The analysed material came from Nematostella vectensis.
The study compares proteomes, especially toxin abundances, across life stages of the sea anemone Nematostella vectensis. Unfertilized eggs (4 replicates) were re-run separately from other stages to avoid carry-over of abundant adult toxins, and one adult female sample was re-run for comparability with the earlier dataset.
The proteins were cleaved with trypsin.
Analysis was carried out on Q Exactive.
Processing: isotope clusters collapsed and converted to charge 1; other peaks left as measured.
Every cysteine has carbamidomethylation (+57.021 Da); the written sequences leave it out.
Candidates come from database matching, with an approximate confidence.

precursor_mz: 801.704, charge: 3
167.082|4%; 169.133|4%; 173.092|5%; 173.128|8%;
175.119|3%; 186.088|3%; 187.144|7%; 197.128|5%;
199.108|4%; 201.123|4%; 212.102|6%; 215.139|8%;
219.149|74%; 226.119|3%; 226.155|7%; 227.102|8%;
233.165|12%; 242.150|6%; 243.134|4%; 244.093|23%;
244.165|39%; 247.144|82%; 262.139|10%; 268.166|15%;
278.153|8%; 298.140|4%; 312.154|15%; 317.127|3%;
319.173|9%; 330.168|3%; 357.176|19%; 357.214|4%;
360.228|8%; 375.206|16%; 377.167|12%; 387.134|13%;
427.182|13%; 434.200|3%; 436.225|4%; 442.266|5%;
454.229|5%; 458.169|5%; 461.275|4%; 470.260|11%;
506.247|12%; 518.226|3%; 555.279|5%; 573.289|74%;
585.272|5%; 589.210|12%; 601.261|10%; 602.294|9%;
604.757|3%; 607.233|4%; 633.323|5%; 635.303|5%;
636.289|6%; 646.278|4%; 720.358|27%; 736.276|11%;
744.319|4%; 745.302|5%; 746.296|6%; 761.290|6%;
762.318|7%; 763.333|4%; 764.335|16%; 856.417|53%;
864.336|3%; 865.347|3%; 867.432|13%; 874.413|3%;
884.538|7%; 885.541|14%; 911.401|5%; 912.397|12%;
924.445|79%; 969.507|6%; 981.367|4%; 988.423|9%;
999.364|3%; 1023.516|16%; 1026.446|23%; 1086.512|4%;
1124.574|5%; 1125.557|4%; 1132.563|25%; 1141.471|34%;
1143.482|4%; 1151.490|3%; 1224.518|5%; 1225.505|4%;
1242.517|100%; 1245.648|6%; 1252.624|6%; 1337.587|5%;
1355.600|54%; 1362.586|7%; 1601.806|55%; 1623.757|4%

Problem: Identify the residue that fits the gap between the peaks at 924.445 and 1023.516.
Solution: Gap of 99.071 observed, consistent with residue mass 99.068 for valine (V).

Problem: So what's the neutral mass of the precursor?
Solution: The m/z less the proton mass (1.00728), all multiplied by 3, is 2402.090 Da.

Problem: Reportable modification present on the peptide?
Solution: None to report.

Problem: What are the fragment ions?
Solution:
262.14,y2
377.17,y3
573.29,y5
720.36,y6
867.43,y7
924.45,y8
1023.52,y9
1252.62,y12
173.09,b2
357.21,b4
602.29,b6
988.42,b9
1151.49,b10
555.28,y5-H2O
1623.76,y15-H2O
268.17,b3-H2O
454.23,b5-NH3
585.27,b6-NH3
744.32,b7-H2O
745.30,b7-NH3
1362.59,b13-H2O
312.15,internal PVD
317.13,internal ANM
387.13,internal CPE
427.18,internal PVDD
518.23,internal PEYGA

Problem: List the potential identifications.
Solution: ATIANMCPEYGATVGFFPVDDK
Match probability: 99%

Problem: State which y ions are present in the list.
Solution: y2, y3, y5, y6, y7, y8, y9 and y12.

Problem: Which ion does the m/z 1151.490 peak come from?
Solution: m/z 1151.490 is identified as b10, representing the first 10 residues (ATIANMCPEY), charge 1+.